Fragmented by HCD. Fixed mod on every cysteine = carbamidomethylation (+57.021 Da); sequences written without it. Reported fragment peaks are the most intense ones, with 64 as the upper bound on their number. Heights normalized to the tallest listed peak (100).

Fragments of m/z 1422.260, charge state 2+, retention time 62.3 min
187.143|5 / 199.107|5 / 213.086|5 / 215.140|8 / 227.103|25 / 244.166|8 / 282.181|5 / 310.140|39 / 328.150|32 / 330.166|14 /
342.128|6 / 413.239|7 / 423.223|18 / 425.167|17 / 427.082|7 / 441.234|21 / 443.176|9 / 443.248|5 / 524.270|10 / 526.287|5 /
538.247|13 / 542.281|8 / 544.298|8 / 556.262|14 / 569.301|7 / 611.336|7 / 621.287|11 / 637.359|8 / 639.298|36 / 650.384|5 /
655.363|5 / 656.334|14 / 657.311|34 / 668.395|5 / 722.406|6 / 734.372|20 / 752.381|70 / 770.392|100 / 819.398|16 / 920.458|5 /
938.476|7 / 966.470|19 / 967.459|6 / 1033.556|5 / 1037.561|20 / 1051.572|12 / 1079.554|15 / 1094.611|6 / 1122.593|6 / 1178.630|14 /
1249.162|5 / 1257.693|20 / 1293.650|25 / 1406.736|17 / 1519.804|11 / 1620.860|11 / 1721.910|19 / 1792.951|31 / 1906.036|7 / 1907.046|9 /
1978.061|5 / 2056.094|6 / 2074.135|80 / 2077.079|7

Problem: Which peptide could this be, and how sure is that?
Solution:
  TLDPETLPAIATTLIDVLFYSHSTPK | 0.99

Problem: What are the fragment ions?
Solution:
mz,ion
187.143,a2
199.107,TP internal
213.086,DP internal
215.140,b2
227.103,PE internal
244.166,y2
282.181,LPA internal
310.140,PET-H2O internal
328.150,PET internal
330.166,b3
342.128,DPE internal
441.234,PETL internal
443.176,DPET internal
443.248,TLID internal
538.247,b5-H2O
556.262,b5
569.301,y5
639.298,b6-H2O
656.334,y6
657.311,b6
752.381,b7-H2O
770.392,b7
819.398,y7
920.458,b9-H2O
938.476,b9
966.470,y8
1033.556,b10-H2O
1037.561,y19++
1051.572,b10
1079.554,y9
1094.611,a11
1122.593,b11
1178.630,y10
1249.162,y23-NH3++
1257.693,y23++
1293.650,y11
1406.736,y12
1519.804,y13
1620.860,y14
1721.910,y15
1792.951,y16
1906.036,y17
1907.046,y17 M+1
2056.094,y19-H2O
2074.135,y19

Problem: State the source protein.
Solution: Cytosolic arginine sensor for mTORC1 subunit 1 (CASTOR1, Q8WTX7), residues 188 to 213.

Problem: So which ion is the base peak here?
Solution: The ion b7 accounts for m/z 770.392: the first 7 residues (TLDPETL), charge 1+.